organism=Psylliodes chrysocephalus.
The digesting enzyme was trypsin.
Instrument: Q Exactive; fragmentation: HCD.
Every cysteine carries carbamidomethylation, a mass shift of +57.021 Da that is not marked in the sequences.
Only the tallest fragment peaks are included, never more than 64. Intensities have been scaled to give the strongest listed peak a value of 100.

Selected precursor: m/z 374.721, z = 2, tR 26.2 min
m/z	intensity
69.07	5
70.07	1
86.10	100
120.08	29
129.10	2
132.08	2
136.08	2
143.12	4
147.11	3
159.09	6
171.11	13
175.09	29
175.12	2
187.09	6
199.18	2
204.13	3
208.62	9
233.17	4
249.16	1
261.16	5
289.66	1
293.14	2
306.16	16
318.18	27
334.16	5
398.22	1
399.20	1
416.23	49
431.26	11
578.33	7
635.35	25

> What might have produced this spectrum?
IGFIGGGK
Confidence in the match: very high, 99%

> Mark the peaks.
86.10  imm(L/I)
120.08  imm(F)
129.10  y1-H2O
143.12  a2
147.11  y1
171.11  b2
204.13  y2
261.16  y3
318.18  b3
431.26  b4
578.33  y6
635.35  y7

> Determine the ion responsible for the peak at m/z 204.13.
The peak at m/z 204.13 is y2: the last 2 residues (GK), charge 1+.

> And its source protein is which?
Pyrroline-5-carboxylate reductase (PSYICH_LOCUS8527, A0A9P0GCL4), residues 8 to 15.

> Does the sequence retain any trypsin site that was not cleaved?
Zero missed sites.

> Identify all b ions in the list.
b2, b3 and b4.